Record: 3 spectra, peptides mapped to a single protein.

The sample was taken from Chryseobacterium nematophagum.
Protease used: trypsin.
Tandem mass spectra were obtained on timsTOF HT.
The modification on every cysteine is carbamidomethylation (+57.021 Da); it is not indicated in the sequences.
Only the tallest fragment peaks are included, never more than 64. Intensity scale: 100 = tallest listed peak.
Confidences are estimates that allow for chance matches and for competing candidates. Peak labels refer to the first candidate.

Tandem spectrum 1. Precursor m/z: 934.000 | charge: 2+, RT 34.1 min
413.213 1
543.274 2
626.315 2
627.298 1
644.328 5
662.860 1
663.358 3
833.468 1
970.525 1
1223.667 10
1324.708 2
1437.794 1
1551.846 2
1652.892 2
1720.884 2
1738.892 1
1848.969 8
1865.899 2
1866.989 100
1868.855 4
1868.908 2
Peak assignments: [(413.21, "y3+"), (663.36, "y5+"), (833.47, "y7+"), (970.53, "y8+"), (1223.67, "y11+"), (1324.71, "y12+"), (662.86, "y12++"), (1437.79, "y13+"), (1551.85, "y14+"), (1652.89, "y15+"), (543.27, "b5+"), (644.33, "b6+"), (1720.88, "b16+"), (626.32, "b6-H2O+"), (627.30, "b6-NH3+"), (1866.99, "precursor+")]
Hits:
#1 DVTNLTPGVHAVHIHEK | 99%

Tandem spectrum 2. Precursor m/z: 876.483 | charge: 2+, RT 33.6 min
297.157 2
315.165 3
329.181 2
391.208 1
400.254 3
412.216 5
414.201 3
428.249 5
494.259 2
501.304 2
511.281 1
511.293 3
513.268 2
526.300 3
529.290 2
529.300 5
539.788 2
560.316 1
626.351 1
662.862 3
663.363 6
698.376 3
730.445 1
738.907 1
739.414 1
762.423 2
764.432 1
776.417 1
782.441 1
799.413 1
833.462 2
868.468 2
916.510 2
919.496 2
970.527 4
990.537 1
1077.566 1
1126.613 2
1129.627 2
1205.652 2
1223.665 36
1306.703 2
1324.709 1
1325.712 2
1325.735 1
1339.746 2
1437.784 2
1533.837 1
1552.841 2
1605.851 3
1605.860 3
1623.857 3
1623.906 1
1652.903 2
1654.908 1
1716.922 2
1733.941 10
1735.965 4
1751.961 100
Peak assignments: [(526.30, "y4+"), (663.36, "y5+"), (762.42, "y6+"), (833.46, "y7+"), (970.53, "y8+"), (1126.61, "y10+"), (1223.67, "y11+"), (1324.71, "y12+"), (662.86, "y12++"), (1437.78, "y13+"), (776.42, "y14++"), (1652.90, "y15+"), (315.17, "b3+"), (428.25, "b4+"), (529.30, "b5+"), (626.35, "b6+"), (782.44, "b8+"), (919.50, "b9+"), (990.54, "b10+"), (1339.75, "b13+"), (738.91, "b14++"), (1605.85, "b15+"), (1205.65, "y11-H2O+"), (1306.70, "y12-H2O+"), (1533.84, "y14-H2O+"), (297.16, "b3-H2O+"), (511.29, "b5-H2O+"), (764.43, "b8-H2O+"), (400.25, "a4+"), (501.30, "a5+"), (1751.96, "precursor+"), (329.18, "internal-TNL"), (391.21, "internal-PGVH"), (739.41, "b14++ isotope"), (1325.71, "y12+ isotope")]
Hits:
#1 VTNLTPGVHAVHIHEK | 99%

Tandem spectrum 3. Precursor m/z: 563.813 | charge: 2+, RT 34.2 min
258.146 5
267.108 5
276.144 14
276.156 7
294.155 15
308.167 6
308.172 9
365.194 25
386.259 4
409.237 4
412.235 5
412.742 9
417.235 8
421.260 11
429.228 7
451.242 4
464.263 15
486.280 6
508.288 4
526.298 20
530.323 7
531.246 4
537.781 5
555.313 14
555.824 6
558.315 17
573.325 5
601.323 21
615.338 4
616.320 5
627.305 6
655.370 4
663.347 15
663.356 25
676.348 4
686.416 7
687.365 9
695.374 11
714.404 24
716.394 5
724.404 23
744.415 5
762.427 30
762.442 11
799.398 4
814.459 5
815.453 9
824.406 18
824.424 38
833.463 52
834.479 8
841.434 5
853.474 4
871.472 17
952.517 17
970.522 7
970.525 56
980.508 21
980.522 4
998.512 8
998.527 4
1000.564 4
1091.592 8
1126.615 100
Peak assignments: [(276.16, "y2+"), (526.30, "y4+"), (663.36, "y5+"), (762.43, "y6+"), (833.46, "y7+"), (417.24, "y7++"), (970.52, "y8+"), (294.16, "b3+"), (365.19, "b4+"), (464.26, "b5+"), (601.32, "b6+"), (714.40, "b7+"), (980.51, "b9+"), (258.15, "y2-H2O+"), (508.29, "y4-H2O+"), (744.42, "y6-H2O+"), (815.45, "y7-H2O+"), (952.52, "y8-H2O+"), (276.14, "b3-H2O+"), (573.33, "a6+"), (1126.62, "precursor+"), (308.17, "internal-VHA")]
Hits:
#1 GVHAVHIHEK | 99%

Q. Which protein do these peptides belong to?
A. Superoxide dismutase family protein (D1631_03185, A0A3M7TDQ3).

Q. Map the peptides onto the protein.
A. DVTNLTPGVHAVHIHEK (53-69), VTNLTPGVHAVHIHEK (54-69), GVHAVHIHEK (60-69).

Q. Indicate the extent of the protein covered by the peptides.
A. Residues covered: 17; residues in the protein: 167; coverage: 10%.